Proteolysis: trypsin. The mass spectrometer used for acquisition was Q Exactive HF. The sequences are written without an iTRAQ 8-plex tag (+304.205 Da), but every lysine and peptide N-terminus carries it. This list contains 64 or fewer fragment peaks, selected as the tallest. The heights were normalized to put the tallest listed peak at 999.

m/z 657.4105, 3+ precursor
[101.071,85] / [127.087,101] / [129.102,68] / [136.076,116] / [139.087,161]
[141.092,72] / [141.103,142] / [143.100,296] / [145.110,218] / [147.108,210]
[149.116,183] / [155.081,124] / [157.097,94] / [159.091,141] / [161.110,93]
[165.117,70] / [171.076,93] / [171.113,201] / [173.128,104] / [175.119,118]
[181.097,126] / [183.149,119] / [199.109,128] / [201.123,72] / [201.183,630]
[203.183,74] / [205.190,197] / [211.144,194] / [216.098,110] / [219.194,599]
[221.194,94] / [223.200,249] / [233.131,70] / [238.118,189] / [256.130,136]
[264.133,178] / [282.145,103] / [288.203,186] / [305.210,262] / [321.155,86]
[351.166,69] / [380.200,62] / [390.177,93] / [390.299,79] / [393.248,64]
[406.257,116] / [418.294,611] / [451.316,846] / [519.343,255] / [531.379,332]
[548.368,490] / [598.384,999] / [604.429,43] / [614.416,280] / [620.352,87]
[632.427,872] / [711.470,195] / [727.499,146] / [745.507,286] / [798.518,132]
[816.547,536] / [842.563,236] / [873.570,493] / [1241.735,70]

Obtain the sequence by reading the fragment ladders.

The precursor ion at m/z 657.4105 carries charge 3+, so its neutral mass is 1969.210 Da.

y ladder, read from the C-terminal end, beginning with water plus a proton (19.018):
y1 451.316: +432.298 = K(+304.21)
y2 598.384: +147.068 = F
y3 711.470: +113.086 = L/I
Going from the last y ion to the whole peptide (MH+): 1258.75 = a stretch that the mass alone does not identify

Series: b; read from: N-terminus; start: a proton (1.007):
b1 418.294: +417.287 = L/I with the terminal +304.21
b2 531.379: +113.085 = L/I
b3 632.427: +101.048 = T
b4 745.507: +113.080 = L/I
b5 816.547: +71.040 = A
b6 873.570: +57.023 = G

The complement of y 711.470 lies 386.18 from b 873.570: a stretch that the mass alone does not identify

That gives LLTLAG[gap 386.18]LFK; these steps do not settle the rest. L = Leu or Ile.

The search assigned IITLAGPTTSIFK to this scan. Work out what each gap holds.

Gap 386.18 -> PTTS (386.180)
Calculated mass 1969.207 Da; observed 1969.210 Da.

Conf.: secure
Peaks accounted for: 127.087 GP-CO internal, 155.081 GP internal, 171.113 PT-CO internal, 173.128 SI-CO internal, 181.097 PT-H2O internal, 199.109 PT internal, 201.123 SI internal, 238.118 GPT-H2O internal, 256.130 GPT internal, 305.210 whole tag, 390.299 a1, 418.294 b1, 451.316 y1, 531.379 b2, 598.384 y2, 604.429 a3, 614.416 b3-H2O, 632.427 b3, 711.470 y3, 727.499 b4-H2O, 745.507 b4, 816.547 b5, 873.570 b6, 1241.735 b10-H2O